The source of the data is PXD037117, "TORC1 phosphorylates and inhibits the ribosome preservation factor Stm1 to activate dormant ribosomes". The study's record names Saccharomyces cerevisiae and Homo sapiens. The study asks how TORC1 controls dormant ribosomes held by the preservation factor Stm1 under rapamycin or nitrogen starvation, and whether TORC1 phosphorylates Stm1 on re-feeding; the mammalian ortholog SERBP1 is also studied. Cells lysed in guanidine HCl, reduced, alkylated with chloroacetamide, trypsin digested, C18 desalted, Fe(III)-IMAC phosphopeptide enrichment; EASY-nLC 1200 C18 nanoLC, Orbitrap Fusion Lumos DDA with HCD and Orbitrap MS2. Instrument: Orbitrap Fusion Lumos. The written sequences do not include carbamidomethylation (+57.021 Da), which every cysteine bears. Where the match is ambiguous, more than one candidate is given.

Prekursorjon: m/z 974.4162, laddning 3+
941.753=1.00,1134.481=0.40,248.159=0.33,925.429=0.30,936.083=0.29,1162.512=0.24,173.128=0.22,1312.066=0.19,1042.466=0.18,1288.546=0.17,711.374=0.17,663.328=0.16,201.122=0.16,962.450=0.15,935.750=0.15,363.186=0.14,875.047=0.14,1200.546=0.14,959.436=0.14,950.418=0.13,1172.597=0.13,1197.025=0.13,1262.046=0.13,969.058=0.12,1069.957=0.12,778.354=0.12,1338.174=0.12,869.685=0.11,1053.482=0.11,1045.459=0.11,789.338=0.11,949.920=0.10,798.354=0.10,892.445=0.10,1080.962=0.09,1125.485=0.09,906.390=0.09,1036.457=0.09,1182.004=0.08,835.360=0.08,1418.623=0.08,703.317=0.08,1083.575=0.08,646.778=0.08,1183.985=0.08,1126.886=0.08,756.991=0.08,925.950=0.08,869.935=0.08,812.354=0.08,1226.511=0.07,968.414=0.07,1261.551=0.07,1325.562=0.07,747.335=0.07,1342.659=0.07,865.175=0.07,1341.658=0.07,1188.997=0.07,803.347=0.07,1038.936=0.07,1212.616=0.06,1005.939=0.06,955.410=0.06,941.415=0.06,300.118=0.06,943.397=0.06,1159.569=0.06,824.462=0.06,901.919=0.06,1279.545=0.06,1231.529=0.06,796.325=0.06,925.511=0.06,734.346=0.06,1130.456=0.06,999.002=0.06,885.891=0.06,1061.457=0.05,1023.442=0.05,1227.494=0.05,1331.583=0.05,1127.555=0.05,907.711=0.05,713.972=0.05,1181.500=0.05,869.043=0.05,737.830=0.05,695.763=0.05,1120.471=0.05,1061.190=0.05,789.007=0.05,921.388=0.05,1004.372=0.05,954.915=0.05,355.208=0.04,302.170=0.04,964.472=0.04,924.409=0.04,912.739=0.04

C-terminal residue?
The residue is lysine (K).

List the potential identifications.
SLTES[+79.9663]PHGDDRDISMFQFDSNVDTK, very strong, 99%

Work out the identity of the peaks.
p-H3PO4^3 (941.753), y(2) (248.159), y(8) (925.429), y(20)^2 (1162.512), a(2) (173.128), y(23)-H3PO4^2 (1312.066), b(23)-H3PO4^2 (1288.546), y(6) (663.328), b(2) (201.122), y(3) (363.186), y(10) (1200.546), y(16)^2 (959.436), b(17)-H3PO4^2+i (950.418), y(21)-H3PO4^2 (1197.025), y(22)-H3PO4^2+i (1262.046), y(7) (778.354), y(9) (1053.482), y(18)^2 (1045.459), b(17)-H3PO4^2 (949.920), b(19)-H3PO4^2 (1080.962), b(9)-H3PO4 (906.390), y(9)-NH3 (1036.457), b(21)-H3PO4^2+i (1182.004), y(12) (1418.623), b(13)-H3PO4^2 (703.317), b(12)-H3PO4^2 (646.778), b(15)-H3PO4^2 (812.354), p-H2O^3 (968.414), y(22)-H3PO4^2 (1261.551), y(15)^2 (901.919), b(7)-H3PO4 (734.346), b(16)-H3PO4^2 (885.891), b(18)-H3PO4^2 (1023.442), y(11) (1331.583), y(23)^3 (907.711), b(21)-H3PO4^2 (1181.500), b(12)^2 (695.763), b(9) (1004.372), b(3) (302.170)